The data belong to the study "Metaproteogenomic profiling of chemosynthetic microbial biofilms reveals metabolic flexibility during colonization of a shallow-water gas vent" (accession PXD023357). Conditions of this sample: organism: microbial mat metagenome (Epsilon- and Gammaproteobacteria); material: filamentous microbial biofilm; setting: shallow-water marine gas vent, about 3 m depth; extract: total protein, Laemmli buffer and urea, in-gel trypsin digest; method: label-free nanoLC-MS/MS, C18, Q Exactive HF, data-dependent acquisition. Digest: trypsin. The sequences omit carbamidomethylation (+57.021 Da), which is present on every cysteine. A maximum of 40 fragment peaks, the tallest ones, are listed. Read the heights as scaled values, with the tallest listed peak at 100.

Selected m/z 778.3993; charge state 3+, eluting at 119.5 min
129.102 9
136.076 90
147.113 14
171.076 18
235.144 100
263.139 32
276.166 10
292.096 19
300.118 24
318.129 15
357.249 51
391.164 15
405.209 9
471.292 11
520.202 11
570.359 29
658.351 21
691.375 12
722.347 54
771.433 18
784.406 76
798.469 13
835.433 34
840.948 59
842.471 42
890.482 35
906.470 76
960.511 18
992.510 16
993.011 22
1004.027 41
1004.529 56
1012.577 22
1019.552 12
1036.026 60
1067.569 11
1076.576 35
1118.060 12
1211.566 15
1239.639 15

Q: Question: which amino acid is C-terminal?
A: Residue: lysine (K).

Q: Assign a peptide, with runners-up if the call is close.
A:
#1 VYSGM[+15.9949]VIGESARPGDLDVNPLK: secure

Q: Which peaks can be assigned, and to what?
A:
m/z 147.11: y1
m/z 357.25: y3
m/z 471.29: y4
m/z 570.36: y5
m/z 798.47: y7
m/z 1067.57: y10
m/z 691.38: y13 2+
m/z 784.41: y15 2+
m/z 840.95: y16 2+
m/z 890.48: y17 2+
m/z 992.51: y19 2+
m/z 1036.03: y20 2+
m/z 263.14: b2
m/z 129.10: y1-H2O
m/z 960.51: y19-CH4SO 2+
m/z 1004.03: y20-CH4SO 2+
m/z 235.14: a2
m/z 292.10: SGM[+15.9949] internal
m/z 391.16: SGM[+15.9949]V internal
m/z 136.08: immonium Y
m/z 993.01: y19 2+ iso1
m/z 1004.53: y20-CH4SO 2+ iso1
Likely also present: STEYGIALGM[+15.9949]IETR, 2+, precursor 778.89. Ions: y2 276.17, b3 318.13, y3 405.21, y6 722.35, y7 835.43, y8 906.47, y9 1019.55, y10 1076.58, y11 1239.64